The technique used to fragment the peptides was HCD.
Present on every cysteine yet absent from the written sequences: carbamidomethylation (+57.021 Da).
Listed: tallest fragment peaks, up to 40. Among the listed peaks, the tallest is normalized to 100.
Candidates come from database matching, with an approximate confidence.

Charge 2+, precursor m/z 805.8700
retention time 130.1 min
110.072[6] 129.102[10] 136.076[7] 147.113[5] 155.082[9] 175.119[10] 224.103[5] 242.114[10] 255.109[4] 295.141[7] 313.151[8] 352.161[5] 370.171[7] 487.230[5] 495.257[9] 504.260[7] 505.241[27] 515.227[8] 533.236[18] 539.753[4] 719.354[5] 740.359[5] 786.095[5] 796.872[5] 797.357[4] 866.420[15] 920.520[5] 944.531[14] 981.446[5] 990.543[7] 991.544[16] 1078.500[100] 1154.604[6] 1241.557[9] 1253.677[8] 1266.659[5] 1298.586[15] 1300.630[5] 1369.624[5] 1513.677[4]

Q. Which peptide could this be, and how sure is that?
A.
- PGSAGYPDFTNPTMR (0.99)

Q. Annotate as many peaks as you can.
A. 175.12 y(1); 504.26 y(4); 719.35 y(6); 866.42 y(7); 981.45 y(8); 1078.50 y(9); 539.75 y(9)²⁺; 1241.56 y(10); 1298.59 y(11); 1369.62 y(12); 1513.68 y(14); 155.08 b(2); 242.11 b(3); 313.15 b(4); 370.17 b(5); 533.24 b(6); 487.23 y(4)-NH3; 224.10 b(3)-H2O; 295.14 b(4)-H2O; 352.16 b(5)-H2O; 515.23 b(6)-H2O; 505.24 a(6); 797.36 prec-NH3²⁺; 136.08 imm Y

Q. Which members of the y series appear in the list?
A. y1, y4, y6, y7, y8, y9, y10, y11, y12 and y14.

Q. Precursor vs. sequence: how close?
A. Using the theoretical m/z of 805.8670, one obtains an error of +3.7 ppm.

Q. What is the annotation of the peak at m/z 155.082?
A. Identity of m/z 155.082: b(2) - the first 2 residues (PG), charge 1+.

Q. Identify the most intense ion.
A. The ion observed at m/z 1078.500 is y(9). It represents the last 9 residues (PDFTNPTMR), charge 1+.